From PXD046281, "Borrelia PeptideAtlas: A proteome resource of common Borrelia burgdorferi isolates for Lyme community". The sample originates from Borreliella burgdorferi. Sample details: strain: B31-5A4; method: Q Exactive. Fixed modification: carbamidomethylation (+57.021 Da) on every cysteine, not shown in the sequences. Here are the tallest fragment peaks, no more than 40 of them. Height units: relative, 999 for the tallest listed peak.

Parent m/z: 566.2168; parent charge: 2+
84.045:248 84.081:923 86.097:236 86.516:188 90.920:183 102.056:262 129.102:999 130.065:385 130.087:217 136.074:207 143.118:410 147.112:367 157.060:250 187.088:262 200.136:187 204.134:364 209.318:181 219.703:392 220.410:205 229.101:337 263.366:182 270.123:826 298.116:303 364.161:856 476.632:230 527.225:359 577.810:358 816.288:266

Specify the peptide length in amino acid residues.
Peptide length = 8 residues.

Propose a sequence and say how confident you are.
EWECYCGK, 99%

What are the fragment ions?
- 84.045: immonium E-H2O
- 84.081: immonium K-NH3
- 102.056: a1
- 129.102: y1-H2O
- 130.087: y1-NH3
- 136.074: immonium Y
- 147.112: y1
- 204.134: y2
- 298.116: b2-H2O
- 364.161: y3
- 527.225: y4
- 816.288: y6

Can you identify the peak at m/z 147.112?
m/z 147.112 represents y1, namely the last residue (K), charge 1+.

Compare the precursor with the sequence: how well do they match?
The theoretical m/z is 566.2153, which gives an error of +2.6 ppm.

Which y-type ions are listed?
y1, y2, y3, y4 and y6.